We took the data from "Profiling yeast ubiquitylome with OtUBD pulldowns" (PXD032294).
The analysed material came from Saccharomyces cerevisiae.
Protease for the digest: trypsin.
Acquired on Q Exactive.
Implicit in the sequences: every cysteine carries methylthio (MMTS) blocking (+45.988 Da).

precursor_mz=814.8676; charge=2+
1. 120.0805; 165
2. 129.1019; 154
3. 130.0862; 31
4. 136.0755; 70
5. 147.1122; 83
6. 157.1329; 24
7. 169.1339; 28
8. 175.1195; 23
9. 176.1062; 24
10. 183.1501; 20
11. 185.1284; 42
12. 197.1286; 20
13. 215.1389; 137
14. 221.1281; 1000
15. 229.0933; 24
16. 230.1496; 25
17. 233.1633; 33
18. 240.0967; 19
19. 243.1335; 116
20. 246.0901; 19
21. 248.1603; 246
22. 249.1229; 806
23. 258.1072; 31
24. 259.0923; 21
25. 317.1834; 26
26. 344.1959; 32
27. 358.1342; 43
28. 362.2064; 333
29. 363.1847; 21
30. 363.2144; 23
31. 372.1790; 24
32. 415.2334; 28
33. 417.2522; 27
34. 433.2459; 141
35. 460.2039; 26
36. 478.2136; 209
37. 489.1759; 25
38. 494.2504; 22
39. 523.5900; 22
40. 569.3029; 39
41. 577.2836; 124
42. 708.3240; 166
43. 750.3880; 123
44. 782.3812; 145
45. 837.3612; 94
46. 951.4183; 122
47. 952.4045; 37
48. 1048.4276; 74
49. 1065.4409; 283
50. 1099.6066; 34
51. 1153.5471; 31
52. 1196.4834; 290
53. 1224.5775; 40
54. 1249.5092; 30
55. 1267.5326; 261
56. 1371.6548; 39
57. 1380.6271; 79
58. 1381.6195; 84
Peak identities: 147.11 y1 | 248.16 y2 | 363.18 y3 | 478.21 y4 | 577.28 y5 | 708.32 y6 | 837.36 y7 | 951.42 y8 | 1065.44 y9 | 1196.48 y10 | 1267.53 y11 | 1380.63 y12 | 249.12 b2 | 362.21 b3 | 433.25 b4 | 129.10 y1-H2O | 130.09 y1-NH3 | 230.15 y2-H2O | 460.20 y4-H2O | 1048.43 y9-NH3 | 344.20 b3-H2O | 415.23 b4-H2O | 1249.51 b11-NH3 | 221.13 a2 | 157.13 int. LA-CO | 185.13 int. LA | 229.09 int. NN | 246.09 int. MN | 358.13 int. NNE | 489.18 int. MNNE | 120.08 immonium F | 1381.62 y12 isotope
Best candidate: TFLAMNNEMVDDTK
Estimated confidence: 0.99
Mods: none | Formula: C68H109N17O25S2 | Precursor error: -0.9 ppm | Protein: Dimethyladenosine transferase (DIM1, P41819) | Protein's organism: Saccharomyces cerevisiae | Neutral mass: 1627.721 Da | Order not shown by the fragments: T1-F2